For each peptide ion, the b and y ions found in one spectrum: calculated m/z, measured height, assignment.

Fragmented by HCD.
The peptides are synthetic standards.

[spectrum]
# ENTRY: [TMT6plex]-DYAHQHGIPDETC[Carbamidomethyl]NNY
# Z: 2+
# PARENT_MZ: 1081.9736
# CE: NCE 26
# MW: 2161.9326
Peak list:
mz: 345.197 | ab: 0.18 | annotation: b1
mz: 576.293 | ab: 0.08 | annotation: b8^2
mz: 579.298 | ab: 0.13 | annotation: b3
mz: 671.245 | ab: 0.09 | annotation: y5
mz: 682.333 | ab: 0.14 | annotation: b10^2
mz: 716.357 | ab: 0.27 | annotation: b4
mz: 746.855 | ab: 0.13 | annotation: b11^2
mz: 800.288 | ab: 0.09 | annotation: y6
mz: 844.415 | ab: 0.23 | annotation: b5
mz: 877.394 | ab: 0.11 | annotation: b13^2
mz: 934.415 | ab: 0.17 | annotation: b14^2
mz: 981.474 | ab: 0.24 | annotation: b6
mz: 991.437 | ab: 0.38 | annotation: b15^2
mz: 1012.368 | ab: 0.95 | annotation: y8
mz: 1038.495 | ab: 0.18 | annotation: b7
mz: 1151.579 | ab: 1.00 | annotation: b8
mz: 1319.532 | ab: 0.10 | annotation: y11
mz: 1363.659 | ab: 0.13 | annotation: b10

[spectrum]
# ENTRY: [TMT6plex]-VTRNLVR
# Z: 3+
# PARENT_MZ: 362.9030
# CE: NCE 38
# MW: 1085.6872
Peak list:
mz: 175.119 | ab: 1.00 | annotation: y1
mz: 274.187 | ab: 0.24 | annotation: y2
mz: 293.697 | ab: 0.14 | annotation: b3^2
mz: 329.239 | ab: 0.21 | annotation: b1
mz: 350.719 | ab: 0.29 | annotation: b4^2
mz: 379.735 | ab: 0.07 | annotation: y6^2
mz: 387.271 | ab: 0.09 | annotation: y3
mz: 407.261 | ab: 0.09 | annotation: b5^2
mz: 430.286 | ab: 0.11 | annotation: b2
mz: 501.314 | ab: 0.15 | annotation: y4
mz: 586.387 | ab: 0.04 | annotation: b3

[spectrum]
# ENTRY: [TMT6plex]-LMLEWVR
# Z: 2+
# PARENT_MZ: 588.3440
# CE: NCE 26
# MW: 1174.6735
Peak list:
mz: 175.119 | ab: 1.00 | annotation: y1
mz: 274.187 | ab: 0.04 | annotation: y2
mz: 343.254 | ab: 0.32 | annotation: b1
mz: 460.267 | ab: 0.73 | annotation: y3
mz: 474.295 | ab: 0.14 | annotation: b2
mz: 702.393 | ab: 0.10 | annotation: y5
mz: 716.421 | ab: 0.98 | annotation: b4
mz: 833.434 | ab: 0.31 | annotation: y6
mz: 902.501 | ab: 0.50 | annotation: b5
mz: 1001.569 | ab: 0.49 | annotation: b6

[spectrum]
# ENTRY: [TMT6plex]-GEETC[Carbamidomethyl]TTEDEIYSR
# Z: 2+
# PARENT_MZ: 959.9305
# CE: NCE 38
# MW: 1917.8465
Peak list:
mz: 175.119 | ab: 0.45 | annotation: y1
mz: 262.151 | ab: 0.14 | annotation: y2
mz: 287.192 | ab: 0.17 | annotation: b1
mz: 416.234 | ab: 0.40 | annotation: b2
mz: 425.214 | ab: 0.15 | annotation: y3
mz: 538.298 | ab: 0.41 | annotation: y4
mz: 545.277 | ab: 0.37 | annotation: b3
mz: 646.325 | ab: 0.24 | annotation: b4
mz: 667.341 | ab: 1.00 | annotation: y5
mz: 782.368 | ab: 0.18 | annotation: y6
mz: 806.355 | ab: 0.23 | annotation: b5
mz: 907.403 | ab: 0.19 | annotation: b6
mz: 911.411 | ab: 0.06 | annotation: y7
mz: 1008.451 | ab: 0.08 | annotation: b7
mz: 1012.458 | ab: 0.07 | annotation: y8
mz: 1113.506 | ab: 0.09 | annotation: y9
mz: 1137.493 | ab: 0.09 | annotation: b8
mz: 1252.520 | ab: 0.28 | annotation: b9
mz: 1273.536 | ab: 0.08 | annotation: y10
mz: 1374.584 | ab: 0.08 | annotation: y11
mz: 1381.563 | ab: 0.20 | annotation: b10
mz: 1494.647 | ab: 0.05 | annotation: b11
mz: 1503.627 | ab: 0.04 | annotation: y12
mz: 1657.710 | ab: 0.02 | annotation: b12

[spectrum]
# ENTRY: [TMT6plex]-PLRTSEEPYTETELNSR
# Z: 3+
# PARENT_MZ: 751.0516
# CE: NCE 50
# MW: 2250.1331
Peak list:
mz: 175.119 | ab: 1.00 | annotation: y1
mz: 262.151 | ab: 0.37 | annotation: y2
mz: 298.708 | ab: 0.13 | annotation: b3^2
mz: 327.223 | ab: 0.11 | annotation: b1
mz: 349.232 | ab: 0.04 | annotation: b4^2
mz: 376.194 | ab: 0.21 | annotation: y3
mz: 392.748 | ab: 0.09 | annotation: b5^2
mz: 440.307 | ab: 0.59 | annotation: b2
mz: 457.269 | ab: 0.33 | annotation: b6^2
mz: 489.278 | ab: 0.59 | annotation: y4
mz: 521.790 | ab: 0.53 | annotation: b7^2
mz: 570.317 | ab: 0.52 | annotation: b8^2
mz: 596.408 | ab: 0.06 | annotation: b3
mz: 618.321 | ab: 0.19 | annotation: y5
mz: 651.848 | ab: 0.13 | annotation: b9^2
mz: 702.372 | ab: 0.06 | annotation: b10^2
mz: 719.368 | ab: 0.35 | annotation: y6
mz: 766.893 | ab: 0.04 | annotation: b11^2
mz: 784.488 | ab: 0.06 | annotation: b5
mz: 848.411 | ab: 0.15 | annotation: y7
mz: 906.424 | ab: 0.03 | annotation: y15^2
mz: 913.530 | ab: 0.23 | annotation: b6
mz: 949.458 | ab: 0.20 | annotation: y8
mz: 1042.573 | ab: 0.23 | annotation: b7
mz: 1112.522 | ab: 0.11 | annotation: y9
mz: 1209.575 | ab: 0.13 | annotation: y10

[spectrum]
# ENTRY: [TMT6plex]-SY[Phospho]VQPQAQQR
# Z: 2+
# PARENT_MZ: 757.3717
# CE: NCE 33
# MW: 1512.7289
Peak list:
mz: 175.119 | ab: 0.37 | annotation: y1
mz: 303.178 | ab: 0.12 | annotation: y2
mz: 317.202 | ab: 0.16 | annotation: b1
mz: 431.236 | ab: 0.13 | annotation: y3
mz: 502.273 | ab: 0.15 | annotation: y4
mz: 560.232 | ab: 0.11 | annotation: b2
mz: 630.332 | ab: 0.06 | annotation: y5
mz: 659.300 | ab: 0.27 | annotation: b3
mz: 727.385 | ab: 0.77 | annotation: y6
mz: 787.359 | ab: 1.00 | annotation: b4
mz: 855.443 | ab: 0.19 | annotation: y7
mz: 954.512 | ab: 0.14 | annotation: y8
mz: 1012.470 | ab: 0.20 | annotation: b6
mz: 1083.507 | ab: 0.15 | annotation: b7
mz: 1197.541 | ab: 0.09 | annotation: y9
mz: 1211.566 | ab: 0.10 | annotation: b8
mz: 1339.625 | ab: 0.14 | annotation: b9

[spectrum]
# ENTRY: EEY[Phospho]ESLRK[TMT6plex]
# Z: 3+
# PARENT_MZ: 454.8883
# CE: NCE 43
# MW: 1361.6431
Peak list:
mz: 266.692 | ab: 0.19 | annotation: y2^2
mz: 323.234 | ab: 0.24 | annotation: y3^2
mz: 366.750 | ab: 0.92 | annotation: y4^2
mz: 376.276 | ab: 1.00 | annotation: y1
mz: 431.271 | ab: 0.66 | annotation: y5^2
mz: 552.786 | ab: 0.52 | annotation: y6^2
mz: 617.308 | ab: 0.09 | annotation: y7^2

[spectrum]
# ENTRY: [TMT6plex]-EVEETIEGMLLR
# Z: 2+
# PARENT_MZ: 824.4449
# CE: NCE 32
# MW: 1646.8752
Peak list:
mz: 175.119 | ab: 1.00 | annotation: y1
mz: 359.213 | ab: 0.60 | annotation: b1
mz: 458.281 | ab: 0.31 | annotation: b2
mz: 587.324 | ab: 0.24 | annotation: b3
mz: 589.349 | ab: 0.51 | annotation: y5
mz: 716.366 | ab: 0.24 | annotation: b4
mz: 718.392 | ab: 0.13 | annotation: y6
mz: 817.414 | ab: 0.26 | annotation: b5
mz: 831.476 | ab: 0.18 | annotation: y7
mz: 930.498 | ab: 0.13 | annotation: b6
mz: 932.523 | ab: 0.19 | annotation: y8
mz: 1059.541 | ab: 0.36 | annotation: b7
mz: 1061.566 | ab: 0.32 | annotation: y9
mz: 1116.562 | ab: 0.42 | annotation: b8
mz: 1190.609 | ab: 0.30 | annotation: y10
mz: 1247.603 | ab: 0.31 | annotation: b9
mz: 1289.677 | ab: 0.47 | annotation: y11
mz: 1473.771 | ab: 0.18 | annotation: b11

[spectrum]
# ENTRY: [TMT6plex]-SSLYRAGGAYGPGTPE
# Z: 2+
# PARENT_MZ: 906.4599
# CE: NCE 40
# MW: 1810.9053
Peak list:
mz: 148.060 | ab: 0.04 | annotation: y1
mz: 245.113 | ab: 1.00 | annotation: y2
mz: 317.202 | ab: 0.08 | annotation: b1
mz: 346.161 | ab: 0.06 | annotation: y3
mz: 404.234 | ab: 0.09 | annotation: b2
mz: 500.235 | ab: 0.02 | annotation: y5
mz: 511.285 | ab: 0.02 | annotation: b8^2
mz: 517.318 | ab: 0.13 | annotation: b3
mz: 546.804 | ab: 0.04 | annotation: b9^2
mz: 557.257 | ab: 0.01 | annotation: y6
mz: 628.335 | ab: 0.10 | annotation: b10^2
mz: 656.846 | ab: 0.15 | annotation: b11^2
mz: 680.382 | ab: 0.11 | annotation: b4
mz: 705.372 | ab: 0.09 | annotation: b12^2
mz: 733.883 | ab: 0.21 | annotation: b13^2
mz: 784.407 | ab: 0.03 | annotation: b14^2
mz: 836.483 | ab: 0.04 | annotation: b5
mz: 907.520 | ab: 0.02 | annotation: b6
mz: 1021.563 | ab: 0.02 | annotation: b8
mz: 1092.600 | ab: 0.04 | annotation: b9
mz: 1255.663 | ab: 0.04 | annotation: b10
mz: 1312.685 | ab: 0.05 | annotation: b11